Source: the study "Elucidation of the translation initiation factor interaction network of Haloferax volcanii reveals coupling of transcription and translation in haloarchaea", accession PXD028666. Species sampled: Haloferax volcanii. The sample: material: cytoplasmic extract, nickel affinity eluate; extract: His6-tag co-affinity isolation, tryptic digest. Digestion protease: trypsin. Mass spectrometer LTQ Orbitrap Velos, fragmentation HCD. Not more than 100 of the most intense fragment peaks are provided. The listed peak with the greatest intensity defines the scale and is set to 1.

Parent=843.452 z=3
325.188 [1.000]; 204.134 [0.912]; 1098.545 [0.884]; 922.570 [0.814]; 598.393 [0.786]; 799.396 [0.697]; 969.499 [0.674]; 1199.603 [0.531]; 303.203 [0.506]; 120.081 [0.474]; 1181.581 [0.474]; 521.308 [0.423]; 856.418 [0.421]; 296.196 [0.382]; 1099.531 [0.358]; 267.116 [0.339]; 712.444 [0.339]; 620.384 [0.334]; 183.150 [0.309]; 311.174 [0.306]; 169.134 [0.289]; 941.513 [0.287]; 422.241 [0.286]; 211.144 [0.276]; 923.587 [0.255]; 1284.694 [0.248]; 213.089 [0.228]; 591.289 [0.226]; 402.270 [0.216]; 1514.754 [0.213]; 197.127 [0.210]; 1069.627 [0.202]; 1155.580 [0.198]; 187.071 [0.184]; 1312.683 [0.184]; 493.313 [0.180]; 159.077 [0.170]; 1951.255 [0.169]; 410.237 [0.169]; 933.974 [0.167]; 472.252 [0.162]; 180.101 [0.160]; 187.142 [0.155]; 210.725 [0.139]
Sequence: DAIDRIDGLETLM[Oxidation]FPLNPVVVGK
Match confidence: high
Could also be: none
Bond coverage: 14 of 22 | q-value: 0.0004 | From protein: Aldo/keto reductase (JK351_04475, A0A8T5CLV1) | Residues: 152-174 | Species: Haloferax volcanii | Neutral mass: 2527.334 Da | Stretches of unproven order: D1-A2, I3-D7, P15-L16, P18-V19, G22-K23
Assignments: {"204.134": "y2", "303.203": "y3", "402.270": "y4", "598.393": "y6", "712.444": "y7", "922.570": "y9", "1069.627": "y10", "187.071": "b2", "799.396": "b7", "856.418": "b8", "969.499": "b9", "1098.545": "b10", "1199.603": "b11", "1312.683": "b12", "1181.581": "b11-H2O", "591.289": "b11-H2O^2+", "159.077": "a2", "169.134": "internal PV-CO", "183.150": "internal PL-CO", "197.127": "internal PV", "211.144": "internal PL", "296.196": "internal PVV", "311.174": "internal NPV", "325.188": "internal PLN", "410.237": "internal NPVV", "422.241": "internal PLNP", "521.308": "internal PLNPV", "120.081": "imm F"}